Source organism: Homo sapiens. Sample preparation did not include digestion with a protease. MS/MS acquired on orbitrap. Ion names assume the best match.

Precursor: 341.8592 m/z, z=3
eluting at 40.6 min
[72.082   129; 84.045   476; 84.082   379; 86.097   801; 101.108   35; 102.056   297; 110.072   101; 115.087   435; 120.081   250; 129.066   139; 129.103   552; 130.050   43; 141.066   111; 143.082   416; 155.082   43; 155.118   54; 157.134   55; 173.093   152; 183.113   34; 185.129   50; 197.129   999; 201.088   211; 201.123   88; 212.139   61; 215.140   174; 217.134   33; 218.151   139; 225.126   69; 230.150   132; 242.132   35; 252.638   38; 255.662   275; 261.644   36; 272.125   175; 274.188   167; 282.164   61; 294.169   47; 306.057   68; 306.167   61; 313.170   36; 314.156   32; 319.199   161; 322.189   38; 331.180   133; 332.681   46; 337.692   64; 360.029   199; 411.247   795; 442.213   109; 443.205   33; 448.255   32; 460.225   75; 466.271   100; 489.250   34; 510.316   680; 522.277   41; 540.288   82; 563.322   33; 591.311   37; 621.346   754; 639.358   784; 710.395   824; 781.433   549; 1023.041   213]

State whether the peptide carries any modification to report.
None.

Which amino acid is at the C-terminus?
Valine, V.

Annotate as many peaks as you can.
y2+ +RV = 274.188; y3+ +H = 411.247; y4+ +V = 510.316; y4++ = 255.662; y5+ +E = 639.358; y6+ +A = 710.395; y7+ +A = 781.433; y5-H2O+ = 621.346; b2-H2O+ = 225.126; a1+ = 102.056; a2+ = 215.140; AA-CO internal = 115.087; AA internal = 143.082; LA-CO internal = 157.134; AE-CO internal = 173.093; LA internal = 185.129; AE internal = 201.088; AAE internal = 272.125; HR internal = 294.169; EVHR internal = 522.277; imm V = 72.082; imm E-H2O = 84.045; imm L/I = 86.097; imm H = 110.072

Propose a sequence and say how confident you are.
ELAAEVHRV
Confidence: 99%

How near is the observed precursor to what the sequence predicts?
The error is +4.8 ppm, given a calculated m/z of 341.8576.

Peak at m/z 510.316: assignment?
mz=510.316; ion=y4+; description=the last 4 residues (VHRV), charge 1+

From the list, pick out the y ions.
y2, y3, y4, y5, y6 and y7.

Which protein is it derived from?
Nitric oxide synthase 3 (NOS3, P29474), residues 1095 to 1103.